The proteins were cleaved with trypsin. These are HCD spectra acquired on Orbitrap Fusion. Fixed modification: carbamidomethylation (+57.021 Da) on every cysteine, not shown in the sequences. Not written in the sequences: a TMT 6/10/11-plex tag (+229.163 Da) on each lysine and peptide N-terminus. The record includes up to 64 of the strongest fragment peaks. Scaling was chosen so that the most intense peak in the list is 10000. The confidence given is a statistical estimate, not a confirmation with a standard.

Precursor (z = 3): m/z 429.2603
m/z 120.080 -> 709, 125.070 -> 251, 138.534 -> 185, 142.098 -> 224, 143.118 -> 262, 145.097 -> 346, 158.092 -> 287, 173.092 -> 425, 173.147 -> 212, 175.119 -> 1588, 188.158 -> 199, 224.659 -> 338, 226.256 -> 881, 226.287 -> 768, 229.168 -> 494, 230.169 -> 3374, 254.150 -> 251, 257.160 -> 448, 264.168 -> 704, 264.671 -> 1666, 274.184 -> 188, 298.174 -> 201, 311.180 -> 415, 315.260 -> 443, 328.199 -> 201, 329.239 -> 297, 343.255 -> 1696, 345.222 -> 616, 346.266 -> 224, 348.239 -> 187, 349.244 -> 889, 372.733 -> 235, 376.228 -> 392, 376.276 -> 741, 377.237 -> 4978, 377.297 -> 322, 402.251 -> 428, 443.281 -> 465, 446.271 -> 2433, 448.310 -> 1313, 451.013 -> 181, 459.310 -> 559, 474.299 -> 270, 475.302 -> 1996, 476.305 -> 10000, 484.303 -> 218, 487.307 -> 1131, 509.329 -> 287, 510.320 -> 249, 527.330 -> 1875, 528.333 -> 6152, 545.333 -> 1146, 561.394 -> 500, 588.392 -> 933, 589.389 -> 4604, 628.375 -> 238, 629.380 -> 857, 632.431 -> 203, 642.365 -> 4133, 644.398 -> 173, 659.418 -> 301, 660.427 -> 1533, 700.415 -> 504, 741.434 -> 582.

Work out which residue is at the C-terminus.
Residue: arginine (R).

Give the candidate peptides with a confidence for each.
1. LPSDVVTAVR (very strong)

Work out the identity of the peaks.
175.119 y1
274.184 y2
345.222 y3
446.271 y4
545.333 y5
644.398 y6
343.255 b1
527.330 b3
642.365 b4
741.434 b5
158.092 y1-NH3
257.160 y2-NH3
328.199 y3-NH3
264.168 y5-H2O++
509.329 b3-H2O
315.260 a1
230.169 intact tag